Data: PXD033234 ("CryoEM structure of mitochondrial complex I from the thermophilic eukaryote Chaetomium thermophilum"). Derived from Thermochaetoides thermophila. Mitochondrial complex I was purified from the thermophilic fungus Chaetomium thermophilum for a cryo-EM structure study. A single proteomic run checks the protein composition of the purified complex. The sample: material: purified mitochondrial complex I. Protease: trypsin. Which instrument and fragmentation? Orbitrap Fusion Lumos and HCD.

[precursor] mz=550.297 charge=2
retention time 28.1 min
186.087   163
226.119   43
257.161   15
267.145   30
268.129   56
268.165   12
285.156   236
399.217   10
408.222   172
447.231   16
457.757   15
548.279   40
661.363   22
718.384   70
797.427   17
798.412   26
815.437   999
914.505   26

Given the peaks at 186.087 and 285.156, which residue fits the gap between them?
A gap of 99.069 fits valine (V), residue mass 99.068.

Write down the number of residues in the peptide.
Its length is 11 residues.

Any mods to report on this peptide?
No modification to report.

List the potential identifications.
NAVPGLTSNAR
Certainty: 99%

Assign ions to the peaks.
y8 (815.437); b3 (285.156); y8(2+) (408.222); b2 (186.087); y7 (718.384); b3-17 (268.129); y5 (548.279); b3-18 (267.145); y8-17 (798.412); y9 (914.505); y6 (661.363); y8-18 (797.427); y4 (447.231); y9(2+) (457.757); a3 (257.161); int. AVP (268.165); y8-18(2+) (399.217)

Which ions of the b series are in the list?
b2 and b3.